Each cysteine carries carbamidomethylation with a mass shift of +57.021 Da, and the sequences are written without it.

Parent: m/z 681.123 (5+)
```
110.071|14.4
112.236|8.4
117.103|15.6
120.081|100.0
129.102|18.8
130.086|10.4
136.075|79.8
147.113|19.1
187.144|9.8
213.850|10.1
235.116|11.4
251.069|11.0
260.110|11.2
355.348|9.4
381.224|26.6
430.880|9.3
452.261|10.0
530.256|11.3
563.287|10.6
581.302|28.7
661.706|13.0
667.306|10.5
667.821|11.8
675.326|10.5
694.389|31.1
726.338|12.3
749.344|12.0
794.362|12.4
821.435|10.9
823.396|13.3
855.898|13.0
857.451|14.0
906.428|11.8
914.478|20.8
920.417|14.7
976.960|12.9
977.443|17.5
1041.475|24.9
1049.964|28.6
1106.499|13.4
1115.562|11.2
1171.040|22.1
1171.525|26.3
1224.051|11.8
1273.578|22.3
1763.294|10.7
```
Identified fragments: 110.071 imm H, 120.081 imm F, 129.102 y1-H2O, 130.086 y1-NH3, 136.075 imm Y, 147.113 y1, 260.110 b2, 381.224 y3, 452.261 y4, 563.287 y5-H2O, 581.302 y5, 694.389 y6, 857.451 y7, 914.478 y8, 1049.964 b16^2+, 1106.499 b17^2+, 1171.040 b18^2+
ID: VCFQYMNRGDRWIQDEIEFGYIEAPHK
Probability correct: 90%
Mods: only the fixed ones
Elemental formula: C153H221N41O44S2
Theoretical neutral mass: 3400.5758 Da
Bonds covered: 11 of 26
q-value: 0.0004
Protein's organism: Mus musculus

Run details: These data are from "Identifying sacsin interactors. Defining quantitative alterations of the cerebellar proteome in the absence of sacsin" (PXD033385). Species listed for the study: Homo sapiens and Mus musculus. Sample conditions: strain: C57BL/6; material: cerebellum; genotype: wild type; extract: whole tissue lysate (8 M urea); method: Orbitrap Exploris 480. The proteins had been digested by trypsin. Tandem mass spectra were obtained by HCD.